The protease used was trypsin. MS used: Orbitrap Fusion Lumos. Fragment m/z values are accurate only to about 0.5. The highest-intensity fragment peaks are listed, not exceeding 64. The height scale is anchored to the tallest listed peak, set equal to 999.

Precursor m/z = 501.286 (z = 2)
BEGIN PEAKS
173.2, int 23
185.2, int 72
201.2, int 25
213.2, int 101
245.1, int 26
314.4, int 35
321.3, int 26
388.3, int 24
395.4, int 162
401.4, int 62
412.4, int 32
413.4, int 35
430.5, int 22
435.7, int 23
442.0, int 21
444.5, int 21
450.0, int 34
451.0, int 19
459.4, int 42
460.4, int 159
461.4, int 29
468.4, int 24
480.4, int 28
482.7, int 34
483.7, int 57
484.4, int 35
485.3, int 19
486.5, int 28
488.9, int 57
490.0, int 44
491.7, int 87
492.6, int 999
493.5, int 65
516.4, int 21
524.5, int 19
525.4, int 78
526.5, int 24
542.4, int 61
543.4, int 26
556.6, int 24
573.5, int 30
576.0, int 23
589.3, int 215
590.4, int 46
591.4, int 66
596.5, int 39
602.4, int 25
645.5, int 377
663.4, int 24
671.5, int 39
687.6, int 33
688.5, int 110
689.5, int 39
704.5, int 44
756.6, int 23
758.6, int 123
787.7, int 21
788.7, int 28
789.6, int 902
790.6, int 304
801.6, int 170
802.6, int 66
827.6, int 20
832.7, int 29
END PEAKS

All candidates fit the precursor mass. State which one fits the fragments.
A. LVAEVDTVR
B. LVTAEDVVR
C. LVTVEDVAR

C, namely LVTVEDVAR.

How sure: very high
Fragment assignments:
mz,ion
492.6,precursor-H2O++
789.6,y7
790.6,y7 iso1
589.3,y5
395.4,b4-H2O or y7++
460.4,y4
688.5,y6
213.2,b2
185.2,a2
542.4,b5
590.4,y5 iso1
689.5,y6 iso1
314.4,b3
413.4,b4
461.4,y4 iso1
543.4,b5 iso1
756.6,b7
827.6,b8
524.5,b5-H2O